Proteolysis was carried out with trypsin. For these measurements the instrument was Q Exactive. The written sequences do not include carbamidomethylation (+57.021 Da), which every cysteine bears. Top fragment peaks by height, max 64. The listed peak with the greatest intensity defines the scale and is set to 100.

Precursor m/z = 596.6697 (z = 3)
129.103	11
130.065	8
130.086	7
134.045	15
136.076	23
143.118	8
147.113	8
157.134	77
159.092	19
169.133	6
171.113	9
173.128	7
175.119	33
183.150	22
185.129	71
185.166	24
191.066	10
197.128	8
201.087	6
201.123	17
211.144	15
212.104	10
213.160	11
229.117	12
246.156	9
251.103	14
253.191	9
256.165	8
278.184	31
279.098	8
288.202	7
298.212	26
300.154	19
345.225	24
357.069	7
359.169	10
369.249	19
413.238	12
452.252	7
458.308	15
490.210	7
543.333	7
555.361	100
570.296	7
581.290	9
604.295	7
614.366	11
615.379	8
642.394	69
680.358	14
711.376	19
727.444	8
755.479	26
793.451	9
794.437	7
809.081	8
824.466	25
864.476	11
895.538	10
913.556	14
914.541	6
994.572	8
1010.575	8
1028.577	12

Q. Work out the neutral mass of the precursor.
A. Result 1786.987 Da; calc: (m/z − 1.00728) × 3.

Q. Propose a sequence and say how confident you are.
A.
#1 ALIALDYDGTLSPIVAR (99%)

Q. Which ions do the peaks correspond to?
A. 136.076 imm. Y | 143.118 int. VA-CO | 157.134 a2 | 171.113 int. VA | 173.128 int. LS-CO | 175.119 y1 | 183.150 int. PI-CO | 185.129 b2 | 185.166 int. IV-CO | 201.123 int. LS | 211.144 int. PI | 213.160 int. IV | 229.117 int. LD | 246.156 y2 | 251.103 int. DY-CO | 278.184 y5 2+ | 279.098 int. DY | 298.212 b3 | 300.154 int. ALD | 345.225 y3 | 369.249 b4 | 413.238 int. IALD | 458.308 y4 | 555.361 y5 | 642.394 y6 | 755.479 y7 | 895.538 y9-H2O | 1028.577 y10

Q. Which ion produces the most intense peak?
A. The peak at m/z 555.361 is the ion y5, which here means the last 5 residues (PIVAR), charge 1+.

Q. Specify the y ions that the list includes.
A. y1, y2, y3, y4, y5, y6, y7 and y10.

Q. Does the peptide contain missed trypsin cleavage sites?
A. Missed cleavages: none.